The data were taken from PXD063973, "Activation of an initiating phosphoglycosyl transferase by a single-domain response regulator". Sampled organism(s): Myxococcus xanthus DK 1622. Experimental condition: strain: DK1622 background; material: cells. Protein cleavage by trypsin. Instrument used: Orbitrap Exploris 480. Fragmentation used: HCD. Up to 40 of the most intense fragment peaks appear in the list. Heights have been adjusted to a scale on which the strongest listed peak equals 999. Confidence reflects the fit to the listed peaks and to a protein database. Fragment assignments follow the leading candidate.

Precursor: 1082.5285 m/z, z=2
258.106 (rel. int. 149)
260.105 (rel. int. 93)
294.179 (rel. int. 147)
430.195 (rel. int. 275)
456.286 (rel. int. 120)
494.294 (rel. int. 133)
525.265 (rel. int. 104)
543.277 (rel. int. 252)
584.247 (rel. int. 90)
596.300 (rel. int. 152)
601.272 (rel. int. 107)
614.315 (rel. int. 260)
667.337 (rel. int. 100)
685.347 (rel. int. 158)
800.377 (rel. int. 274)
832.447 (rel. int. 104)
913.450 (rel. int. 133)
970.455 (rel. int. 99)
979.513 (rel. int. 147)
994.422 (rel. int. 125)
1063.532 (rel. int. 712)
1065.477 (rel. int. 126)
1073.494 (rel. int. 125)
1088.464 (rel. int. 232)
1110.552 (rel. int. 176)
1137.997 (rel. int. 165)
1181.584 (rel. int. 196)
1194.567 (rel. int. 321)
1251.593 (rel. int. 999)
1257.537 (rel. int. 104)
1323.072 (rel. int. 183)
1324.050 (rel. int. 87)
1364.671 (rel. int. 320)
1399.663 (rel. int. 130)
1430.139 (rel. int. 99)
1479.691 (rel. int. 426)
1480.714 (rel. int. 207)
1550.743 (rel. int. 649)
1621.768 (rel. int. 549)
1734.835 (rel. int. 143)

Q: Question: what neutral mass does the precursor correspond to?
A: 2163.042 Da = 2 × (m/z − 1.00728).

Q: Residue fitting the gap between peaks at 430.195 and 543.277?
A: Difference 113.082, in line with leucine or isoleucine (L/I) (residue mass 113.084).

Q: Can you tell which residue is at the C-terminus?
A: Lysine, symbol K.

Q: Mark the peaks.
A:
m/z 294.179: y2
m/z 494.294: y4
m/z 1063.532: y9
m/z 1194.567: y10
m/z 1251.593: y11
m/z 1364.671: y12
m/z 1479.691: y13
m/z 1550.743: y14
m/z 1621.768: y15
m/z 1734.835: y16
m/z 430.195: b4
m/z 543.277: b5
m/z 614.315: b6
m/z 685.347: b7
m/z 800.377: b8
m/z 913.450: b9
m/z 525.265: b5-H2O
m/z 596.300: b6-H2O
m/z 667.337: b7-H2O
m/z 258.106: EQ internal

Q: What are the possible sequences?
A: TAEQLAADIGMPDEVETVFK [near certain]
Probably co-isolated: MQQNVNQQVGMDGGDEDFAAMFEASLKER, 3+, precursor 1082.48. Ions: b2 260.105, b5 601.272, y7 832.447, y8 979.513, y9 1110.552